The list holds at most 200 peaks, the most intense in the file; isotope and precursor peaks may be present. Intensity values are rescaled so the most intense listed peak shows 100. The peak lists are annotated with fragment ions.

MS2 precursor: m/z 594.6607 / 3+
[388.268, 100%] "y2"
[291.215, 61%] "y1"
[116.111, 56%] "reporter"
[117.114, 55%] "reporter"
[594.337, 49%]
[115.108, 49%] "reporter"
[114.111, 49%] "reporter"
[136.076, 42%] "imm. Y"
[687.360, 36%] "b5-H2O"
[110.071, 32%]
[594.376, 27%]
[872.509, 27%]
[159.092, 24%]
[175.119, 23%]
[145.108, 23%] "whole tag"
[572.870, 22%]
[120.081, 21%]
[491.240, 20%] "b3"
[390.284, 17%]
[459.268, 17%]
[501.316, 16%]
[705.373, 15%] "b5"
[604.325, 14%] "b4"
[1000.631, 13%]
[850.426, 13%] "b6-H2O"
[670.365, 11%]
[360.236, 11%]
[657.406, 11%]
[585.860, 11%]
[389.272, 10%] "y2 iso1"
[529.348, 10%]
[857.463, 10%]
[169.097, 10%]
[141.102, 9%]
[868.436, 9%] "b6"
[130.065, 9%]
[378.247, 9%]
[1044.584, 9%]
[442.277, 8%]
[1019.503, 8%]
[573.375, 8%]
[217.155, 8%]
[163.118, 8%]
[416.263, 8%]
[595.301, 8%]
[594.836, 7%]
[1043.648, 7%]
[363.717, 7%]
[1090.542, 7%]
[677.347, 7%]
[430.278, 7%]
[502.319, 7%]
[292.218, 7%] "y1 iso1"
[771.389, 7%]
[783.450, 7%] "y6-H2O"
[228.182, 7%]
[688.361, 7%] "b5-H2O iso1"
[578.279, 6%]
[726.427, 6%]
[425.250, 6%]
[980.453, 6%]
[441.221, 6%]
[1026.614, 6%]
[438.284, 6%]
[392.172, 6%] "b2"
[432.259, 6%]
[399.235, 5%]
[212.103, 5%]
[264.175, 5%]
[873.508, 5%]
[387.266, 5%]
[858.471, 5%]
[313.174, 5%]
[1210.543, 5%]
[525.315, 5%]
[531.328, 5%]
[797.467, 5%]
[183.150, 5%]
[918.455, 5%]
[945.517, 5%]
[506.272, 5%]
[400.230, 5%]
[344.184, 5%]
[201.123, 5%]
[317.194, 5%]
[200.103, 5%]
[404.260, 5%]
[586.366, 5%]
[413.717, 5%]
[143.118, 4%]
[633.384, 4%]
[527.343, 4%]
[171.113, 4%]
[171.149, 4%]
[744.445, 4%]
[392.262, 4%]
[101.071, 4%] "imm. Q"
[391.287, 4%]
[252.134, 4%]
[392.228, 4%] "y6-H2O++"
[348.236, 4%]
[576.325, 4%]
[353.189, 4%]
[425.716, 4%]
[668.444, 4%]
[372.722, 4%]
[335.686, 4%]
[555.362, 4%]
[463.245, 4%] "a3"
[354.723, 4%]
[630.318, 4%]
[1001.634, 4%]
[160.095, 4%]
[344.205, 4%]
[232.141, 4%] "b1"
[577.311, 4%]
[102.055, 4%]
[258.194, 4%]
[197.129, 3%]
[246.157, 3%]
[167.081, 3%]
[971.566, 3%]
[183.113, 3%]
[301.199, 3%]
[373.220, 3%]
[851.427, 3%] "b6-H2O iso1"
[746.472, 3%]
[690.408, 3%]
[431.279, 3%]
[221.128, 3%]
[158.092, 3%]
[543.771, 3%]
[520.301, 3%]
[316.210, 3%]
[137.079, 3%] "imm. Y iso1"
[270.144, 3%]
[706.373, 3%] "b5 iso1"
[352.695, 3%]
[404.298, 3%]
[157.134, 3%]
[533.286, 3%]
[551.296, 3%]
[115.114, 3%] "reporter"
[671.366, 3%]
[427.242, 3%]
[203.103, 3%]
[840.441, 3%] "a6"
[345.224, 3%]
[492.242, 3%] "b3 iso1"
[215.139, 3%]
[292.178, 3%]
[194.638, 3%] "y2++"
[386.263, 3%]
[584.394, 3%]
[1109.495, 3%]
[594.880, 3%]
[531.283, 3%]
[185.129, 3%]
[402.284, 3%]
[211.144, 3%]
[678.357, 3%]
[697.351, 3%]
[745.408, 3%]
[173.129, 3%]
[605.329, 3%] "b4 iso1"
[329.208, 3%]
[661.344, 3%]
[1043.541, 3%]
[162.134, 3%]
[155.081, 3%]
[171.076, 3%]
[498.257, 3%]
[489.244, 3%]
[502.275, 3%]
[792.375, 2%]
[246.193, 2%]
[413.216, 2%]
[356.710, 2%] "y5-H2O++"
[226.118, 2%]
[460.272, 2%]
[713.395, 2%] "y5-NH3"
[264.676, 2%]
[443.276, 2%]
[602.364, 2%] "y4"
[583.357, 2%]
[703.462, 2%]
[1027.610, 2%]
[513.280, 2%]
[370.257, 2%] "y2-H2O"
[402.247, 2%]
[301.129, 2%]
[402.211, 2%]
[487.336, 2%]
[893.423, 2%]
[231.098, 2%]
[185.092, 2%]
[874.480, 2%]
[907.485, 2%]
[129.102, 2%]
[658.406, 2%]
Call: [+144.1021]-SC[+57.0215]VITYLAQVDPK[+144.1021], 99%
Mods: an iTRAQ 4-plex tag on the N-terminus, carbamidomethylation on C2 and an iTRAQ 4-plex tag on K13
Formula: C74[13C]6H132N18[15N]2O23S
Mass error: -1.9 ppm
Intensity explained: 39%
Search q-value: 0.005
Protein match: START domain-containing protein 10 (Stard10, Q9JMD3)
Residues: 180-192

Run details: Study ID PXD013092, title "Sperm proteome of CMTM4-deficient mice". Origin (species): Mus musculus. Sample details: material: sperm; itraq mix: Cmtm4 knockout and wild type. Protein digestion was performed with trypsin. The measurements were made on Q Exactive.